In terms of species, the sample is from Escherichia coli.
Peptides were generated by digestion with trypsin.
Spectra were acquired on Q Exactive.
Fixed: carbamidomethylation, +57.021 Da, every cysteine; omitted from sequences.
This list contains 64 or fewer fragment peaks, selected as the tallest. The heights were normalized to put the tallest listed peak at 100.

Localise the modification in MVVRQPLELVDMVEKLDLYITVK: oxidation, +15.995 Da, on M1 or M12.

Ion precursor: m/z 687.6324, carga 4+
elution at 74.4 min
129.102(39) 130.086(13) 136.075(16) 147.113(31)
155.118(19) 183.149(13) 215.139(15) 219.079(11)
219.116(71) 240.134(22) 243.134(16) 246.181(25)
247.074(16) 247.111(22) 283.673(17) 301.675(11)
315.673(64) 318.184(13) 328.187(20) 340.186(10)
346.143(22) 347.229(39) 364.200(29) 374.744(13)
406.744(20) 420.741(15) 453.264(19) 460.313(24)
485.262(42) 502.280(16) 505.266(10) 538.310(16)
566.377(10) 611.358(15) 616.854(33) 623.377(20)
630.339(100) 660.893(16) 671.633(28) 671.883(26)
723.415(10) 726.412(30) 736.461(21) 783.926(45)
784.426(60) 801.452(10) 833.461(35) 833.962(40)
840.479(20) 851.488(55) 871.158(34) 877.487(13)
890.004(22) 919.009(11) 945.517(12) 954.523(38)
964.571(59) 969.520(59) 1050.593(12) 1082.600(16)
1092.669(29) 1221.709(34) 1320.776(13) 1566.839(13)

The modification lies on M1, hence M(+15.99)VVRQPLELVDMVEKLDLYITVK. ion(s): b5++ at 315.673, b5 at 630.339 and b8 at 969.520 | fits: M1 | does not fit: M12.

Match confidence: 99%
Assignments:
147.113 → y1
246.181 → y2
347.229 → y3
460.313 → y4
623.377 → y5
736.461 → y6
851.488 → y7
964.571 → y8
1092.669 → y9
1221.709 → y10
611.358 → y10++
1320.776 → y11
660.893 → y11++
726.412 → y12++
1566.839 → y13
783.926 → y13++
833.461 → y14++
890.004 → y15++
954.523 → y16++
801.452 → y20+++
247.111 → b2
502.280 → b4
630.339 → b5
315.673 → b5++
364.200 → b6++
840.479 → b7
420.741 → b7++
969.520 → b8
485.262 → b8++
1082.600 → b9
129.102 → y1-H2O
130.086 → y1-NH3
945.517 → y16-H2O++
1050.593 → y18-H2O++
243.134 → b4-NH3++
219.116 → a2
318.184 → a3
671.633 → precursor-CH4SO++++
215.139 → int. IT
219.079 → int. DM-CO
247.074 → int. DM
328.187 → int. LVD
340.186 → int. PLE
346.143 → int. VDM
505.266 → int. LDLY
136.075 → immonium Y
671.883 → precursor-CH4SO++++ isotope
784.426 → y13++ isotope
833.962 → y14++ isotope